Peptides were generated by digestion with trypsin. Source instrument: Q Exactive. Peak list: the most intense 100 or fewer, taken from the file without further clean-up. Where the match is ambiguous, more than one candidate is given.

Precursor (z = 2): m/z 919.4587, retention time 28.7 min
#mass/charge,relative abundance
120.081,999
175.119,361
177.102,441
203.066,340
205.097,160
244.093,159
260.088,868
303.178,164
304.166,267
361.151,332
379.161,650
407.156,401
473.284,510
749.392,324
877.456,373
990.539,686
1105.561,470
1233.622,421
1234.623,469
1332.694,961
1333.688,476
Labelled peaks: imm. F 120.081; y1 175.119; internal GF-28 177.102; b2 203.066; internal GF 205.097; internal QD 244.093; b3 260.088; y2 303.178; internal GFV 304.166; a4 379.161; b4 407.156; y4 473.284; y6 749.392; y7 877.456; y8 990.539; y9 1105.561; y10 1233.622; y10 M+1 1234.623; y11 1332.694; y11 M+1 1333.688
Call: SDGFVVQDIQFEGLQR [99%]
Elemental formula: C81H124N22O27; Theoretical neutral mass: 1836.9006 Da; Matched intensity: 97%; Bond coverage: 12 of 15; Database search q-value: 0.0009; Termini: one end was not made by the enzyme